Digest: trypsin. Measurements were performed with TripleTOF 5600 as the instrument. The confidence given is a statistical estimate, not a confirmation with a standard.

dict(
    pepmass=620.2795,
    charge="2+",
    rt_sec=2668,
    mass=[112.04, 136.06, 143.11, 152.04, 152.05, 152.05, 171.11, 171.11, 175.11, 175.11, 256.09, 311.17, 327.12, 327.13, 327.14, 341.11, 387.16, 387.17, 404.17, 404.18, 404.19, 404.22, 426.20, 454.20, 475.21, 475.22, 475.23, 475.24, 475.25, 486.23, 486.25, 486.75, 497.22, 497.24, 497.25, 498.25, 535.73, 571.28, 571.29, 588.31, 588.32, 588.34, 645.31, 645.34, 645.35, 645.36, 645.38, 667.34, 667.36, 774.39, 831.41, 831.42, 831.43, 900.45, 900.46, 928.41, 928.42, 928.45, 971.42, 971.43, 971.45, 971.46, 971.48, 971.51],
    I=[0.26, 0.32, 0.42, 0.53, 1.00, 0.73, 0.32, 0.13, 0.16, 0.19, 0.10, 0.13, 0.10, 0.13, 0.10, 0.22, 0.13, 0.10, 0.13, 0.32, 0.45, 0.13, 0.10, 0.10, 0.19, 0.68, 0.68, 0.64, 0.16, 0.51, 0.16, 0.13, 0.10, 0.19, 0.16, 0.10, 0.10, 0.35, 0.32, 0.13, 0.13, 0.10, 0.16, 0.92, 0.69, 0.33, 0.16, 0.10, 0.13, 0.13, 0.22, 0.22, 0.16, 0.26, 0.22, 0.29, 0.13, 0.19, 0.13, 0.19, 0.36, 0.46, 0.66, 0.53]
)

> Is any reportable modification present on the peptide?
Yes, it is modified: phosphorylation on S4.

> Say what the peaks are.
y4 at 404.19 | y5 +A at 475.23 | y6 +L at 588.31 | y7 +G at 645.34 | y8 +E at 774.39 | b2 +AV at 171.11 | y4-NH3 at 387.16 | y11-H3PO4 at 971.46 | y11-H3PO4++ at 486.23 | b4-H3PO4 at 311.17 | b6-H3PO4 at 497.24 | b8-H3PO4 at 667.34 | precursor-H3PO4++ at 571.28

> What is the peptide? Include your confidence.
AVAS(+79.97)GEGLAGGDR
Confidence: 99%

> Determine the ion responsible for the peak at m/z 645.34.
For m/z 645.34, the assignment is y7: the last 7 residues (GLAGGDR), charge 1+.

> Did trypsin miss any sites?
No site was missed.